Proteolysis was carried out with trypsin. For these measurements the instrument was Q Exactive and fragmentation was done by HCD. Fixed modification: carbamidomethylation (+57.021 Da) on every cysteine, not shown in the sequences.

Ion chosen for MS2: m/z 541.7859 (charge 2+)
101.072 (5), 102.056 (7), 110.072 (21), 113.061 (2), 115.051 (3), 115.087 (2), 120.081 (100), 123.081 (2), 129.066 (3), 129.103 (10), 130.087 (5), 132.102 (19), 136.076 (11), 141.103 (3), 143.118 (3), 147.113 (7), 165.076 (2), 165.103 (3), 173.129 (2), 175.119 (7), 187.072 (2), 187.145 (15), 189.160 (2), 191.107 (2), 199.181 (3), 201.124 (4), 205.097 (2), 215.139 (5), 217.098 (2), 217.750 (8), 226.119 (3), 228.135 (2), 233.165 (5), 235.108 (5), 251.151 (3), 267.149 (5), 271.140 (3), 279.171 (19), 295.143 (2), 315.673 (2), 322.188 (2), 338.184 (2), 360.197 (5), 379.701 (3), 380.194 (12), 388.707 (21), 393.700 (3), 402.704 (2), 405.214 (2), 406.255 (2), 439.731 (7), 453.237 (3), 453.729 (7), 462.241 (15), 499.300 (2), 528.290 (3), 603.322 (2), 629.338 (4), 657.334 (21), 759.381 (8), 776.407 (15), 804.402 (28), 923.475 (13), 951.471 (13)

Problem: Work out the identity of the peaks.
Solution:
132.102 y1+
279.171 y2+
528.290 b3+
657.334 b4+
804.402 b5+
402.704 b5++
951.471 b6+
393.700 b5-H2O++
629.338 a4+
776.407 a5+
923.475 a6+
267.149 internal-FF-CO
295.143 internal-FF
102.056 E immonium
120.081 F immonium

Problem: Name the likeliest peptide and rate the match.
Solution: RK(gg)EEFFI, 95%

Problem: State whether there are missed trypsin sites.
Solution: The chain stayed uncut after R1, which makes 1.